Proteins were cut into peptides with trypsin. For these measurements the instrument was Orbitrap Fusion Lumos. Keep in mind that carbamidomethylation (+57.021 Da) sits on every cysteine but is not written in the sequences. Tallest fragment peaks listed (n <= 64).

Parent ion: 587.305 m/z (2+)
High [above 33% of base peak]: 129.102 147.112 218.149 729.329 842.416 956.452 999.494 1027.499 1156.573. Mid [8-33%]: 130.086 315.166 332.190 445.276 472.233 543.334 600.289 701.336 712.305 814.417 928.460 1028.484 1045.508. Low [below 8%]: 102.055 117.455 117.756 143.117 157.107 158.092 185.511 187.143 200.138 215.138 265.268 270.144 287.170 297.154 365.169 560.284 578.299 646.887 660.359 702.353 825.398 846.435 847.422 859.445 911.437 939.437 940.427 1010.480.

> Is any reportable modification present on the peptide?
No modifications to list.

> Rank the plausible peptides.
#1 RWEQELNAK (secure)

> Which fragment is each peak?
{"102.055": "immonium E", "129.102": "y1-H2O", "130.086": "y1-NH3", "147.112": "y1", "200.138": "y2-H2O", "218.149": "y2", "315.166": "y3-NH3", "332.190": "y3", "365.169": "b5++", "445.276": "y4", "472.233": "b3", "578.299": "p-H2O++", "600.289": "b4", "701.336": "a5", "712.305": "b5-NH3", "729.329": "b5", "814.417": "a6", "825.398": "b6-NH3", "842.416": "b6", "928.460": "a7", "939.437": "b7-NH3", "956.452": "b7", "999.494": "y8-H2O", "1010.480": "b8-NH3", "1027.499": "b8"}

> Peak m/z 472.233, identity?
The ion b3 gives the peak at m/z 472.233; it corresponds to the first 3 residues (RWE), charge 1+.

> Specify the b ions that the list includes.
b3, b4, b5, b6, b7 and b8.